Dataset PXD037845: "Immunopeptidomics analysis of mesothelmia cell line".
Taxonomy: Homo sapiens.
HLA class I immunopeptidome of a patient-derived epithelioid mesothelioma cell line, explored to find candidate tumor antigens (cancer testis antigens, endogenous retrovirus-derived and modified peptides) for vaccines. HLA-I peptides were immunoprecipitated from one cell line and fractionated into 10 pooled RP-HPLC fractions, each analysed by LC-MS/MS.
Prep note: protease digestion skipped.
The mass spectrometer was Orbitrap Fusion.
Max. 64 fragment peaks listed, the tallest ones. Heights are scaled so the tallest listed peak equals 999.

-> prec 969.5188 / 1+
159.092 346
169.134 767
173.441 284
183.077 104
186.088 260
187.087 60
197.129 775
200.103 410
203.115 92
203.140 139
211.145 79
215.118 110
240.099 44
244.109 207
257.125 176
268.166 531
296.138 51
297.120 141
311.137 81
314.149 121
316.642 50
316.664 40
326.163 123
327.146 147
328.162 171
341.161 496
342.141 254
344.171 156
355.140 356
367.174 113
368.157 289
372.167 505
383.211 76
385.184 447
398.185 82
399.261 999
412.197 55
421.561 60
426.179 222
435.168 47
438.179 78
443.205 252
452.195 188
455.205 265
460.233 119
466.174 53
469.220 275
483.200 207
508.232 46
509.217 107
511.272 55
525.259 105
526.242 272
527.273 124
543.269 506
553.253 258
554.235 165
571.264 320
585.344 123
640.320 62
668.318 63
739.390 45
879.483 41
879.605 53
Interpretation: QAQGWPVAL
Confidence: 98%
Mods: none
Formula: C45H68N12O12
Calculated monoisotopic mass: 968.5080 Da
Error: +3.7 ppm
Cleavages seen: 6 of 8
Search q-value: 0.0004
Protein: Probable ATP-dependent RNA helicase DDX5 (DDX5, P17844)
Protein positions: 121-129
Species: Homo sapiens
Ion assignments:
159.09 immonium W
200.10 b2
203.14 y2
257.13 AQG internal
268.17 PVA internal
328.16 b3
341.16 GWP internal
367.17 b4-H2O
368.16 b4-NH3
372.17 QGW internal
383.21 WPV internal
385.18 b4
399.26 y4
443.21 AQGW internal
469.22 QGWP internal
543.27 a5
553.25 b5-H2O
554.24 b5-NH3
571.26 b5
585.34 y5
640.32 a6
668.32 b6